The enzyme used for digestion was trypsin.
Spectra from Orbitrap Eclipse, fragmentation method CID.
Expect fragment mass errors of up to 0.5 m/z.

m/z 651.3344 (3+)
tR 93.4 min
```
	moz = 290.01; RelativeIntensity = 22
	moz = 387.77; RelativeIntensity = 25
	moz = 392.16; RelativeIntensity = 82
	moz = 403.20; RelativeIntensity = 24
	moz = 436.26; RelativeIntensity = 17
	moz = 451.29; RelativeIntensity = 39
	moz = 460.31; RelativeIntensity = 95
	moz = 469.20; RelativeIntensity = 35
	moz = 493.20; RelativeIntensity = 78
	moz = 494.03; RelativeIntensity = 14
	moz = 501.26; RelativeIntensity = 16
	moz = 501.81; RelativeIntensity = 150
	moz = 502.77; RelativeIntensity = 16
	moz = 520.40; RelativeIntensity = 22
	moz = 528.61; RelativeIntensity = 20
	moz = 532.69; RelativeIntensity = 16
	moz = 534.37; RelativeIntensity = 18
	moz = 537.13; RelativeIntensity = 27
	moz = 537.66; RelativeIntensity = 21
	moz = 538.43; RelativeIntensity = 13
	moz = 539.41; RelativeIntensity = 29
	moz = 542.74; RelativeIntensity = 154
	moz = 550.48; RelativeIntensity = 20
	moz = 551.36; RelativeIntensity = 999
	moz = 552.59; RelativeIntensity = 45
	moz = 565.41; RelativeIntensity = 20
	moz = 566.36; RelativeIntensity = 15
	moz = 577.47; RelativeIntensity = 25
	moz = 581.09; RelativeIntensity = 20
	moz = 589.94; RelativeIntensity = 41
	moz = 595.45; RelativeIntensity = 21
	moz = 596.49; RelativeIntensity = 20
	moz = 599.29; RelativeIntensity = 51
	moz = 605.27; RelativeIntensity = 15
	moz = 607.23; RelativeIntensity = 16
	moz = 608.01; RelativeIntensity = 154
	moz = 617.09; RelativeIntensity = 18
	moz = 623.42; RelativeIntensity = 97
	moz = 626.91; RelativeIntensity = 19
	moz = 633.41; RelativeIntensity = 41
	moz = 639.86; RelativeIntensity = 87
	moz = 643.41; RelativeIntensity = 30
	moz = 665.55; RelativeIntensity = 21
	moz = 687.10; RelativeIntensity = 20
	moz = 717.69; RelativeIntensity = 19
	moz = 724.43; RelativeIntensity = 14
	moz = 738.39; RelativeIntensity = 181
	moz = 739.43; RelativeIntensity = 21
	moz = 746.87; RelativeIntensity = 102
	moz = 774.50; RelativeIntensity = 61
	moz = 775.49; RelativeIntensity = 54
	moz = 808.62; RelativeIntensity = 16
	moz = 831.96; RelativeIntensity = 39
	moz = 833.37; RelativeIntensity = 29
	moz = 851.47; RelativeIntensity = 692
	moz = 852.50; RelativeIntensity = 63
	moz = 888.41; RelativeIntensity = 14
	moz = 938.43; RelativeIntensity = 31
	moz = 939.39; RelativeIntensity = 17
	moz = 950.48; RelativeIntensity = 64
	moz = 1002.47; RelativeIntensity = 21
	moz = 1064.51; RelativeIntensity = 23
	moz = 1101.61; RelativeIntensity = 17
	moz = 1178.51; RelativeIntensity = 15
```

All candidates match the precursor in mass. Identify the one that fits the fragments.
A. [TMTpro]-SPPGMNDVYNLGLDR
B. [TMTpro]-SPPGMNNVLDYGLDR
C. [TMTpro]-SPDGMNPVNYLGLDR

[TMTpro]-SPPGMNNVLDYGLDR, choice B. b and y ions that find a matching peak: 12 for A, 17 for B and 5 for C.

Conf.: 99%
What each peak is:
mz,ion
551.36,b_8^2+
851.47,y_7
738.39,y_6
542.74,b_8-H2O^2+ or b_8-NH3^2+
608.01,b_9^2+
501.81,b_7^2+
746.87,b_11^2+
623.42,y_5
460.31,y_4
392.16,b_1
950.48,y_8
852.50,y_7 iso1
774.50,b_5
589.94,y_10^2+
831.96,b_13^2+
643.41,b_4
403.20,y_3
1064.51,y_9
665.55,b_10^2+
739.43,y_6 iso1
1002.47,b_7
1101.61,b_8